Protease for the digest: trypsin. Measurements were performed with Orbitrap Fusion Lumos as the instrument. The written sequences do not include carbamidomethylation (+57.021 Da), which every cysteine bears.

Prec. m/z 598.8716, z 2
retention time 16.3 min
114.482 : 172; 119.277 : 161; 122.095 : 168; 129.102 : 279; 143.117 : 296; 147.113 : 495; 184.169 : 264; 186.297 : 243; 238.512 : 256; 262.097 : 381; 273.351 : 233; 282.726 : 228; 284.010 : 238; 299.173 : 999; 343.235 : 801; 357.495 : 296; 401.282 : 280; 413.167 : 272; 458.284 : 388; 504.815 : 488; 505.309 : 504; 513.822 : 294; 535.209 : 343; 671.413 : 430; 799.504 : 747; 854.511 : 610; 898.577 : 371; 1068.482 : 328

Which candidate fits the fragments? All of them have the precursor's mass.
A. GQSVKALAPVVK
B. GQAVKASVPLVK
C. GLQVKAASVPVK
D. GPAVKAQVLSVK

Selected: C, GLQVKAASVPVK.

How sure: 99%
Annotated peaks: y1 147.113 | y3 343.235 | y7 671.413 | y8 799.504 | y9 898.577 | y10++ 513.822 | b3 299.173 | b9 854.511 | y1-H2O 129.102 | y10-H2O++ 504.815 | y10-NH3++ 505.309 | a2 143.117